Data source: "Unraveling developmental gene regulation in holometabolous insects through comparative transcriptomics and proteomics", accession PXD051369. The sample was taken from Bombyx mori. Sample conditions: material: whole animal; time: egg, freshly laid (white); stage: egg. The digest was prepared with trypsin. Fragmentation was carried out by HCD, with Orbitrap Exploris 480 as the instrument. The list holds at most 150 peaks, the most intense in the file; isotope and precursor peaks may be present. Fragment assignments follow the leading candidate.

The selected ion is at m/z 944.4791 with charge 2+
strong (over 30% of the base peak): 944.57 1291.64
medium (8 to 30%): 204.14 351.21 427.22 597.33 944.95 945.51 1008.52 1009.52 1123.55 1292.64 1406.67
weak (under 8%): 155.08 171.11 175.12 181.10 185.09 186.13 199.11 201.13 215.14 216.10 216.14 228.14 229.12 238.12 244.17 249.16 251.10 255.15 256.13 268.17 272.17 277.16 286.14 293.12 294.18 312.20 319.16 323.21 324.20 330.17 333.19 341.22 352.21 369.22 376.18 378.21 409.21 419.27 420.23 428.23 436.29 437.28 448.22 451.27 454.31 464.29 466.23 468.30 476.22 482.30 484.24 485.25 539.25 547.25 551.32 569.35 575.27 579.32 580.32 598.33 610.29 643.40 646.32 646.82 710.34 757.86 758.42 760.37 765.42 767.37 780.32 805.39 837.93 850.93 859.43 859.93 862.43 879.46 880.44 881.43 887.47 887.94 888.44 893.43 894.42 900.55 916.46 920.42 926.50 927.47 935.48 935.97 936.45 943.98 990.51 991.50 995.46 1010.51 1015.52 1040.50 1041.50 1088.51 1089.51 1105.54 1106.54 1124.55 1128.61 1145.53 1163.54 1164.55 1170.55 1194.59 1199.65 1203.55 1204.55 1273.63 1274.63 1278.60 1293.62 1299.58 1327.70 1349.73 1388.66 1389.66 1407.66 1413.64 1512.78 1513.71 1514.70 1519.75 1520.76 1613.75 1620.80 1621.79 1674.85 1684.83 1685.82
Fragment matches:
* 204.14 = y2
* 319.16 = y3
* 376.18 = y4
* 539.25 = y5
* 610.29 = y6
* 1008.52 = y9
* 1123.55 = y10
* 1194.59 = y11
* 1291.64 = y12
* 646.32 = y12 2+
* 1406.67 = y13
* 1519.75 = y14
* 760.37 = y14 2+
* 1620.80 = y15
* 859.43 = y16 2+
* 887.94 = y17 2+
* 171.11 = b2
* 268.17 = b3
* 369.22 = b4
* 482.30 = b5
* 597.33 = b6
* 765.42 = b8
* 880.44 = b9
* 1349.73 = b13
* 1512.78 = b14
* 1684.83 = b16
* 186.13 = y2-H2O
* 990.51 = y9-H2O
* 1105.54 = y10-H2O
* 1273.63 = y12-H2O
* 1388.66 = y13-H2O
* 850.93 = y16-NH3 2+
* 351.21 = b4-H2O
* 464.29 = b5-H2O
* 579.32 = b6-H2O
* 341.22 = a4
* 454.31 = a5
* 935.48 = parent-H2O 2+
* 935.97 = parent-NH3 2+
* 155.08 = internal GP
* 181.10 = internal PT-H2O
* 199.11 = internal PT
* 201.13 = internal LD-CO
* 215.14 = internal TL
* 229.12 = internal LD
* 238.12 = internal GPT-H2O
* 256.13 = internal GPT
* 330.17 = internal TLD
* 427.22 = internal PTLD
* 352.21 = b4-H2O M+1
* 428.23 = internal PTLD M+1
* 580.32 = b6-H2O M+1
* 598.33 = b6 M+1
* 646.82 = y12 2+ M+1
* 859.93 = y16 2+ M+1
* 888.44 = y17 2+ M+1
* 991.50 = y9-H2O M+1
* 1009.52 = y9 M+1
* 1106.54 = y10-H2O M+1
* 1124.55 = y10 M+1
* 1274.63 = y12-H2O M+1
* 1292.64 = y12 M+1
* 1389.66 = y13-H2O M+1
* 1407.66 = y13 M+1
* 1520.76 = y14 M+1
* 1621.79 = y15 M+1
* 1685.82 = b16 M+1
First choice: LGPTLDPAN[+0.9840]ERLAYGDGK
Reliability: 90%
Competing matches: none close
PTMs: deamidation on N9
Formula: C82H130N22O29
Theoretical neutral mass: 1886.9374 Da
Precursor error: +3.3 ppm
Share of listed intensity explained: 55%
Measured neutral mass: 1886.944 Da
Stretches of unproven order: E10-L12, G17-K18